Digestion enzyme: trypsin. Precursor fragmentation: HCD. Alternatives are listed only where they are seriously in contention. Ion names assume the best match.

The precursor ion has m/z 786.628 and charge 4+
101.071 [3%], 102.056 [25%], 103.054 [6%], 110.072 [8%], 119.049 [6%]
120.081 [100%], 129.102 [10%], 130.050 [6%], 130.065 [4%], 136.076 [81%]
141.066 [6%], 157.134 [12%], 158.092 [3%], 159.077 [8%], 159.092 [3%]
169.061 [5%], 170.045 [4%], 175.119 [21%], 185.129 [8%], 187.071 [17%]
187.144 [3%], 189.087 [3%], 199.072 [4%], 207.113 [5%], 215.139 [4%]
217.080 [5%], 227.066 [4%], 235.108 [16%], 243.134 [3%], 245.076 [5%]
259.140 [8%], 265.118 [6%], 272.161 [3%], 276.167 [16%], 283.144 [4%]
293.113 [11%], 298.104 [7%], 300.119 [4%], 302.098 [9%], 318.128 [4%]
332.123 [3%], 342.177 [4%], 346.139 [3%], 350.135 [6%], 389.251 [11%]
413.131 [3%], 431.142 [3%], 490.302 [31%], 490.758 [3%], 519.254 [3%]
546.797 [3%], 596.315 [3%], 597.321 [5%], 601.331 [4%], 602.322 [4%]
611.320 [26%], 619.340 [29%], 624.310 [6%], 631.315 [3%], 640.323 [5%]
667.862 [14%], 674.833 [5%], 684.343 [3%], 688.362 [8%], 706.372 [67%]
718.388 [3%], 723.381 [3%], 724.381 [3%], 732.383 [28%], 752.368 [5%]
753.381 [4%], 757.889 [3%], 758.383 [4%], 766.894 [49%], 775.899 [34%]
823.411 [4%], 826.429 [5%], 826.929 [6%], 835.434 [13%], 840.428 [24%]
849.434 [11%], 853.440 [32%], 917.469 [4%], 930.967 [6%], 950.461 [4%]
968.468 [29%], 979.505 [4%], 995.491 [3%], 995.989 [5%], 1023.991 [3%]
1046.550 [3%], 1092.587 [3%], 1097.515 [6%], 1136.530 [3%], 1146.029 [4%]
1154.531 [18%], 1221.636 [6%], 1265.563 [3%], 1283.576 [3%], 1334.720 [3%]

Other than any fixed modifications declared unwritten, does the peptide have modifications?
No, there is none to report.

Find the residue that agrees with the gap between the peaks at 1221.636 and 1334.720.
Gap: 113.084 | Match: leucine or isoleucine (L/I) | Residue mass: 113.084

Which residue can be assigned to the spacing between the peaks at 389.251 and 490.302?
The gap is 101.051, which matches threonine (T), residue mass 101.048.

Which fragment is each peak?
[(175.119, "y1"), (276.167, "y2"), (389.251, "y3"), (490.302, "y4"), (619.340, "y5"), (706.372, "y6"), (853.440, "y7"), (968.468, "y8"), (1097.515, "y9"), (1154.531, "y10"), (1283.576, "y11"), (185.129, "b2"), (272.161, "b3"), (624.310, "b6"), (752.368, "b7"), (823.411, "b8"), (979.505, "b9"), (1092.587, "b10"), (546.797, "b10 2+"), (1221.636, "b11"), (611.320, "b11 2+"), (1334.720, "b12"), (667.862, "b12 2+"), (732.383, "b13 2+"), (775.899, "b14 2+"), (849.434, "b15 2+"), (930.967, "b16 2+"), (995.491, "b17 2+"), (1023.991, "b18 2+"), (1146.029, "b20 2+"), (158.092, "y1-NH3"), (259.140, "y2-NH3"), (601.331, "y5-H2O"), (688.362, "y6-H2O"), (835.434, "y7-H2O"), (950.461, "y8-H2O"), (1136.530, "y10-H2O"), (1265.563, "y11-H2O"), (723.381, "b13-H2O 2+"), (766.894, "b14-H2O 2+"), (840.428, "b15-H2O 2+"), (157.134, "a2"), (596.315, "a6"), (159.077, "EG-CO internal"), (169.061, "EG-H2O internal"), (187.071, "EG internal"), (187.144, "TL-CO internal"), (189.087, "ES-CO internal"), (199.072, "ES-H2O internal"), (207.113, "SF-CO internal"), (215.139, "TL internal"), (217.080, "ES internal"), (227.066, "ED-H2O internal"), (235.108, "SF internal"), (243.134, "IE internal"), (245.076, "ED internal"), (265.118, "YE-CO internal"), (293.113, "YE internal"), (300.119, "SET-H2O internal"), (302.098, "GED internal"), (318.128, "SET internal"), (332.123, "YEG-H2O internal"), (350.135, "YEG internal"), (431.142, "EGED internal"), (101.071, "imm Q"), (102.056, "imm E"), (110.072, "imm H"), (120.081, "imm F"), (136.076, "imm Y"), (995.989, "b17 2+ 13C")]

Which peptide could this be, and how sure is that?
ALSSQHQARIEIESFYEGEDFSETLTR
Estimated probability: 0.99

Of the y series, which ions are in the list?
y1, y2, y3, y4, y5, y6, y7, y8, y9, y10 and y11.

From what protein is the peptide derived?
Endoplasmic reticulum chaperone BiP (HSPA5, P11021), residues 298 to 324.